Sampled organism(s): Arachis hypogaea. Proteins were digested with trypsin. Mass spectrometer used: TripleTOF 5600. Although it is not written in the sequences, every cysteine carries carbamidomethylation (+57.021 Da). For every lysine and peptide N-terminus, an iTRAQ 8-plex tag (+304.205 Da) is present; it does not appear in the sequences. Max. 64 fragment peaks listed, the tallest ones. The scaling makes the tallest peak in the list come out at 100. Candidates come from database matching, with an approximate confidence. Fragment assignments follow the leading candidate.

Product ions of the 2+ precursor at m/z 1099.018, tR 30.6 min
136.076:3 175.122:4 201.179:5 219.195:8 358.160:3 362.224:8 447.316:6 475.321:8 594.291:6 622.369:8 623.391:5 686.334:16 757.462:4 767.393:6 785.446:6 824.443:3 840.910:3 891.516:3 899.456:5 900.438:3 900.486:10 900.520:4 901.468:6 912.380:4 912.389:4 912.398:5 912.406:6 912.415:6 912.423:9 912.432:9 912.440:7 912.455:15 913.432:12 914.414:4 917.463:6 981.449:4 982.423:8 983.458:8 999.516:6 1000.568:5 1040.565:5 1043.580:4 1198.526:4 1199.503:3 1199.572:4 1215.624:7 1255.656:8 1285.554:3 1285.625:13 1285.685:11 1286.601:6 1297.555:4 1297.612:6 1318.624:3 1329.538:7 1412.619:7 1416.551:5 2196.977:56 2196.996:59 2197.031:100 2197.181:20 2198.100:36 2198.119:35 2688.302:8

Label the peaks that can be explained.
  175.122 y(1)
  686.334 y(6)
  912.423 y(8)
  1198.526 y(11)
  1297.555 y(12)
  1412.619 y(13)
  362.224 b(1)
  475.321 b(2)
  622.369 b(3)
  785.446 b(4)
  900.486 b(5)
  999.516 b(6)
  1285.625 b(9)
  447.316 a(2)
  757.462 a(4)
  2197.031 parent
  136.076 immonium Y

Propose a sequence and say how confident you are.
GLFYDVGNDPEGGYYAR (high, 99%)